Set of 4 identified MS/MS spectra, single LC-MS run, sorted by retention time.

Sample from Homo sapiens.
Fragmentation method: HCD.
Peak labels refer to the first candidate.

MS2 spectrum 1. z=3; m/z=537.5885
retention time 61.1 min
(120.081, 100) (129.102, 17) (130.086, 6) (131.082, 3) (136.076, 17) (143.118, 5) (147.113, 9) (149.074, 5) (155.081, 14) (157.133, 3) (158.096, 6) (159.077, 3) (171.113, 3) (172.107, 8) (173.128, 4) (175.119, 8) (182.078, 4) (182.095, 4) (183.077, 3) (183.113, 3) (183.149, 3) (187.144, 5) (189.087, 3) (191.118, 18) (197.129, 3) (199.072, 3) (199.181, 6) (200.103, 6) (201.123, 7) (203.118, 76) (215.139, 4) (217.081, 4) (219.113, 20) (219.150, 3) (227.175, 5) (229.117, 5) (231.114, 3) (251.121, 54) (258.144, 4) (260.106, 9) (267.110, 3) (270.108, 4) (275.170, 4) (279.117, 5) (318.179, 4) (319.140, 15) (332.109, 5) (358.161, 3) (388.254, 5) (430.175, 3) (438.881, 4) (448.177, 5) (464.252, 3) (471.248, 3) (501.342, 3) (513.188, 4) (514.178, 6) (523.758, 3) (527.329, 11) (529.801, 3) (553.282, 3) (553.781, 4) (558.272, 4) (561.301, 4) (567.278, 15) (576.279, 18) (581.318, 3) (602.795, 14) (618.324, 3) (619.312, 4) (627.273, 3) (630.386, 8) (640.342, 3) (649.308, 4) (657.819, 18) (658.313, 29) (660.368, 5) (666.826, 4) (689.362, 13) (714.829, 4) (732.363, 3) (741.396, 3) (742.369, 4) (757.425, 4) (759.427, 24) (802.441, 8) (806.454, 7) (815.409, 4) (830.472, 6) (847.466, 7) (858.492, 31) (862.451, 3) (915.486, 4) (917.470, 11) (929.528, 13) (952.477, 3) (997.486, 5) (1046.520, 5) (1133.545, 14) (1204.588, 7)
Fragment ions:
120.081 imm. F
251.121 a2
658.313 y11-NH3 2+
657.819 y11-H2O 2+
576.279 y4
136.076 imm. Y
319.140 y2
567.278 y9 2+
602.795 y10 2+
1133.545 y9
689.362 y5
917.470 y7
260.106 int(MQ)
172.107 int(QA-CO)
802.441 y6
1204.588 y10
201.123 int(DL-CO)
199.181 int(LL-CO)
200.103 int(QA)
229.117 int(DL)
448.177 y3
227.175 int(LL)
332.109 int(SED)
1046.520 y8
279.117 b2
666.826 y11 2+
258.144 int(KE)
217.081 int(SE)
558.272 y4-H2O
182.078 y1
523.758 y8 2+
267.110 int(EH)
189.087 int(SE-CO)
358.161 int(EDL)
471.248 int(EDLL)
159.077 int(AS)
131.082 int(AS-CO)
199.072 int(SE-H2O)
430.175 y3-H2O
Proposed sequence: FMQASEDLLKEHY
Conf.: 0.99
Mods: none
Elemental formula: C72H107N17O23S
Bond coverage: 11 of 12
Protein's organism: Homo sapiens
Observed mass: 1609.744 Da

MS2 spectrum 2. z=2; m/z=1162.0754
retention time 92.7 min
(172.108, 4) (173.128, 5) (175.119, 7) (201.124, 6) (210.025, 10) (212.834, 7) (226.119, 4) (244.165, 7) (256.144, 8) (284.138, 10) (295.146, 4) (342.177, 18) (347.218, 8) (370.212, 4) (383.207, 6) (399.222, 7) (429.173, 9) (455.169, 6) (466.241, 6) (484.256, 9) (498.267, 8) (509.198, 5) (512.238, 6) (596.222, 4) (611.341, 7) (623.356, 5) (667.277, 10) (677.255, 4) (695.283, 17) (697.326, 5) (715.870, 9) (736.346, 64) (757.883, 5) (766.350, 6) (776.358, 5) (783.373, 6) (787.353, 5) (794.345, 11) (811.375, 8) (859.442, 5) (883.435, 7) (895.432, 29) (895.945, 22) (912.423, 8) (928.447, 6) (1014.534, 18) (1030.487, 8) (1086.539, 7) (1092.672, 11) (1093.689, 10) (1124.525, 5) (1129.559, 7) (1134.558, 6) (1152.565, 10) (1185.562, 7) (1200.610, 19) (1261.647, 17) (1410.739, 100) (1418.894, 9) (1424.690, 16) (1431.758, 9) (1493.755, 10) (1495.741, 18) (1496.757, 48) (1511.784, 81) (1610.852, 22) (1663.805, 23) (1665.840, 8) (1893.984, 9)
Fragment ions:
1410.739 y13
1511.784 y14
1610.852 y15
1200.610 y11
342.177 y3
1014.534 y9
695.283 b6-NH3
794.345 b7-NH3
284.138 int(PW)
1152.565 p-H2O 2+
1893.984 y17
484.256 int(PWVT)
429.173 b4
912.423 b8
256.144 int(PW-CO)
811.375 b7
498.267 y5
1129.559 y10
383.207 int(PWV)
783.373 a7
201.124 int(VT)
509.198 b5-NH3
173.128 int(VT-CO)
Proposed sequence: AENNPWVTPIADQFQLGVSHV as its M+1 isotope
Conf.: 0.90
Mods: none
Elemental formula: C105H156N28O32
Bond coverage: 9 of 20
Protein's organism: Homo sapiens
Observed mass: 2322.136 Da (M+1 peak)

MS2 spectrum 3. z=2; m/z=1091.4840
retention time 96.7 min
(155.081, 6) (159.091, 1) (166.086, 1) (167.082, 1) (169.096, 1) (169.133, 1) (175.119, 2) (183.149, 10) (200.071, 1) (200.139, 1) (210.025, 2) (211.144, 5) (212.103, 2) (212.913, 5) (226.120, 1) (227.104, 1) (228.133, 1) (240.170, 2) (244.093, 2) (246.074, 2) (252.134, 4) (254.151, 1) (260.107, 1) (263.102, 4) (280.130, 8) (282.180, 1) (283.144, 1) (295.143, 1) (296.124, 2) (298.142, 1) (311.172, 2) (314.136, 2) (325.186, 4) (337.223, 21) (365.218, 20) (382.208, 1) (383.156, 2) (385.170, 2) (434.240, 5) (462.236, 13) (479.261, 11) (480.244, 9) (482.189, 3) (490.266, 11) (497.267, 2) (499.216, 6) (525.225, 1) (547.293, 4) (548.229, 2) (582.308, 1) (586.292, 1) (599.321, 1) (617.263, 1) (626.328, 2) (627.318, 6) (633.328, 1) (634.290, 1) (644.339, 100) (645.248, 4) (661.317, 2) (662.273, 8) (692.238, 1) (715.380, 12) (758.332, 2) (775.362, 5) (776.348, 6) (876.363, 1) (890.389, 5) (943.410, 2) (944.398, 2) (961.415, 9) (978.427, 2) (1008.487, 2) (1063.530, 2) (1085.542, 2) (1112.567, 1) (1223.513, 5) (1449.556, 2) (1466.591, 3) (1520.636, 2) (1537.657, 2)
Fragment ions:
644.339 y6
365.218 int(PGPI)
715.380 y7
479.261 int(PGPIN)
490.266 y4
183.149 int(PI-CO)
280.130 y2
662.273 b6
155.081 int(PG)
499.216 b5
627.318 y6-NH3
890.389 b8
211.144 int(PI)
1223.513 b11
775.362 b7
252.134 int(PGP)
263.102 y2-NH3
325.186 int(PIN)
645.248 b6-NH3
547.293 y5
482.189 b5-NH3
1466.591 b13
758.332 b7-NH3
661.317 int(PTDAYL)
944.398 b9-NH3
314.136 int(PTD)
212.103 b2
385.170 int(PTDA)
943.410 b9-H2O
1449.556 b13-NH3
296.124 b3-NH3
244.093 int(NE)
228.133 int(IN)
226.120 int(APG)
298.142 int(EAP)
166.086 y1
169.096 int(AP)
200.139 int(IN-CO)
382.208 int(GPIN)
295.143 b3-H2O
Proposed sequence: NPTDAYLDAMMNEAPGPINF as its M+1 isotope
Conf.: 0.90
Mods: none
Elemental formula: C95H141N23O32S2
Bond coverage: 12 of 19
Protein's organism: Homo sapiens
Observed mass: 2180.953 Da (M+1 peak)

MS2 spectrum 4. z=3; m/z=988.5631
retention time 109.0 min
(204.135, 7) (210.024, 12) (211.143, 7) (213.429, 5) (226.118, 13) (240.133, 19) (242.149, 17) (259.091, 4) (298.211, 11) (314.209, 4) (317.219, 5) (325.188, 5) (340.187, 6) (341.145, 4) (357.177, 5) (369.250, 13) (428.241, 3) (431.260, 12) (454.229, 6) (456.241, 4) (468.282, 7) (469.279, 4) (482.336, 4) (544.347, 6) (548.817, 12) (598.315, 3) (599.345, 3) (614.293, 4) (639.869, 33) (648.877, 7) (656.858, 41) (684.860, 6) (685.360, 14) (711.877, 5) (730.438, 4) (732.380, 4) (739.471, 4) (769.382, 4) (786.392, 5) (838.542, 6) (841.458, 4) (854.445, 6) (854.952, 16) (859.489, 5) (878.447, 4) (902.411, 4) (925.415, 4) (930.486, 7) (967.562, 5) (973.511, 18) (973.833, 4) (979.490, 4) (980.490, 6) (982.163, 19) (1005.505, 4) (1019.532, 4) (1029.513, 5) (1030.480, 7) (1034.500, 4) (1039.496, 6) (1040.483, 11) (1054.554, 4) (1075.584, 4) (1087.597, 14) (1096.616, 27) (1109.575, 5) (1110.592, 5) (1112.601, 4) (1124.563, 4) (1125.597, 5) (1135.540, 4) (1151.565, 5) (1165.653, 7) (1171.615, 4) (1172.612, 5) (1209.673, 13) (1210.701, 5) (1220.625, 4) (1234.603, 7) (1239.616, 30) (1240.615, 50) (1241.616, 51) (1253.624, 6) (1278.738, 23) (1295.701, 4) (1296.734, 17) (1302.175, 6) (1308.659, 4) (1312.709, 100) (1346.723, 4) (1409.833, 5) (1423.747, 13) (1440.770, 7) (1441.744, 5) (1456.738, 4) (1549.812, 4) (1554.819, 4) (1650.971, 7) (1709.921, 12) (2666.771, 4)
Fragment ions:
1312.709 y12
656.858 y12 2+
639.869 b12-H2O 2+
1096.616 b10
1278.738 b12-H2O
242.149 int(LQ)
1296.734 b12
1087.597 y10
226.118 int(QP)
369.250 b4
1423.747 y13-NH3
431.260 y4
548.817 b10 2+
298.211 b3
648.877 b12 2+
1650.971 b15
1440.770 y13
204.135 y2
838.542 b8
454.229 int(PQVE)
544.347 y5
357.177 int(QVE)
859.489 y8
1409.833 b13
325.188 int(PQV)
317.219 y3
711.877 y13-H2O 2+
482.336 b5
739.471 b7
314.209 int(ISL)
1295.701 y12-NH3
259.091 int(EE)
1054.554 y19-NH3 2+
1112.601 y20 2+
730.438 y7
Proposed sequence: ALLALKEVEEISLLQPQVEESVLNLGK as its M+1 isotope
Conf.: 0.90
Mods: none
Elemental formula: C133H228N32O43
Bond coverage: 17 of 26
Protein's organism: Homo sapiens
Observed mass: 2962.667 Da (M+1 peak)